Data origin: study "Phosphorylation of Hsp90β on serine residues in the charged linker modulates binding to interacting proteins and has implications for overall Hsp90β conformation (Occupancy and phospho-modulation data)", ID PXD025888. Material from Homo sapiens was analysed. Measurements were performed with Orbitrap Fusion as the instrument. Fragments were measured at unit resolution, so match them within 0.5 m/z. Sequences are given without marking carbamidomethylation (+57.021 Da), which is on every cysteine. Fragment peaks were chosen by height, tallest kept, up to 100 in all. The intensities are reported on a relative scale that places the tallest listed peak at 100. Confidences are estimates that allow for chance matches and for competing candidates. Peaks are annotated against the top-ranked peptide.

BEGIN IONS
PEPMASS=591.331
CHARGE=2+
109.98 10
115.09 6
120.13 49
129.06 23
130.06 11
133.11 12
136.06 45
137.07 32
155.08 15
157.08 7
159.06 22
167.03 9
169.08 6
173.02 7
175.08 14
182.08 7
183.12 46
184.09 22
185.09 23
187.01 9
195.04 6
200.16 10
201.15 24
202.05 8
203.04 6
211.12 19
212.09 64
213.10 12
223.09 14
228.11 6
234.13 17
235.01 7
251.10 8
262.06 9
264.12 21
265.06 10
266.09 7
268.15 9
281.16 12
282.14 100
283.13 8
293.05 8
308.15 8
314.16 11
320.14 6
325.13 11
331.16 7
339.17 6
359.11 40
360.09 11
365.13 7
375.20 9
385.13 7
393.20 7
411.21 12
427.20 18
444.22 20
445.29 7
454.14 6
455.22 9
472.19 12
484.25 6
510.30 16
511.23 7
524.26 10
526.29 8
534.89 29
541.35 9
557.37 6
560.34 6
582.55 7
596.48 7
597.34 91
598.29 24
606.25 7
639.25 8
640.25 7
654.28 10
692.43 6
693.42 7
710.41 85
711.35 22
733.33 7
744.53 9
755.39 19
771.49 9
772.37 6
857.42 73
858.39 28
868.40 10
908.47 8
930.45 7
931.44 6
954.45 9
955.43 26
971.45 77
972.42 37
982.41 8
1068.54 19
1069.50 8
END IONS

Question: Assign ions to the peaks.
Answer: 120.13 (imm F), 167.03 (y1-H2O+), 183.12 (a2+), 185.09 (y1+), 211.12 (b2+), 264.12 (y2-H2O+), 282.14 (y2+), 308.15 (b3-NH3+), 325.13 (b3+), 393.20 (y3-H2O+), 411.21 (y3+), 444.22 (a4+), 454.14 (b4-H2O+), 455.22 (b4-NH3+), 472.19 (b4+), 510.30 (y4+), 511.23 (y4+ isotope), 534.89 (y9++), 597.34 (y5+), 598.29 (y5+ isotope), 654.28 (b6-H2O+), 692.43 (y6-H2O+), 693.42 (y6-NH3+), 710.41 (y6+), 711.35 (y6+ isotope), 771.49 (b7+), 857.42 (y7+), 858.39 (y7+ isotope), 954.45 (y8-NH3+), 971.45 (y8+), 972.42 (y8+ isotope), 1068.54 (y9+), 1069.50 (y9+ isotope)

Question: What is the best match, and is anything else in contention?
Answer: LPNFLSVEPR[Label:13C(6)15N(4)]
Confidence: 0.99

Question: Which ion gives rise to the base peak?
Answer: The peak at m/z 282.14 is the ion y2+, which here means the last 2 residues (PR), charge 1+.

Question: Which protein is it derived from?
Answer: RNA polymerase-associated protein LEO1 (LEO1, Q8WVC0), residues 378 to 387.

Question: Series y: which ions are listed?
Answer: y1, y2, y3, y4, y5, y6, y7, y8 and y9.